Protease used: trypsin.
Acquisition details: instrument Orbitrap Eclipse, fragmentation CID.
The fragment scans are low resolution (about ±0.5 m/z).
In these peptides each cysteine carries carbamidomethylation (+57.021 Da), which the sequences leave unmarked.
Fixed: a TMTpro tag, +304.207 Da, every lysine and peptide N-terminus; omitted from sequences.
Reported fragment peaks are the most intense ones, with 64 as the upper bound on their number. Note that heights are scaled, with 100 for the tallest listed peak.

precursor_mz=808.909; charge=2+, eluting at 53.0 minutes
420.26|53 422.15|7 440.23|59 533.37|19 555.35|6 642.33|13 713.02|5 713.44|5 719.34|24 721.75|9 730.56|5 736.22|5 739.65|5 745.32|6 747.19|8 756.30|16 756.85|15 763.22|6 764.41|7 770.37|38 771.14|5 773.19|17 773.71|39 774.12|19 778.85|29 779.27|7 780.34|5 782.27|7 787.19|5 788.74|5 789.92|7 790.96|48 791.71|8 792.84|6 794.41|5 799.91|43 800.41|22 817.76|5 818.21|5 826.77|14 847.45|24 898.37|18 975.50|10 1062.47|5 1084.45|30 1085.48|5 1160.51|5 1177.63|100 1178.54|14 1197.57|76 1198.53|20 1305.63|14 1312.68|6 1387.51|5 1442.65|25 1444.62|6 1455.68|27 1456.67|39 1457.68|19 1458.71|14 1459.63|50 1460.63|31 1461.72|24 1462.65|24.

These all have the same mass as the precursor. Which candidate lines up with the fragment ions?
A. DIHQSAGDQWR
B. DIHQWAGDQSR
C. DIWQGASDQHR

C; DIWQGASDQHR. How many b and y ions match? 6 for A, 6 for B and 18 for C.

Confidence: 99%
Annotated peaks:
420.26	b(1)
422.15	y(3)-H2O
440.23	y(3)
533.37	b(2)
555.35	y(4)
642.33	y(5)
719.34	b(3)
770.37	y(7)
799.91	parent-H2O++
847.45	b(4)
898.37	y(8)
975.50	b(6)
1062.47	b(7)
1084.45	y(9)
1085.48	y(9) M+1
1160.51	b(8)-NH3
1177.63	b(8)
1178.54	b(8) M+1
1197.57	y(10)
1198.53	y(10) M+1
1305.63	b(9)
1442.65	b(10)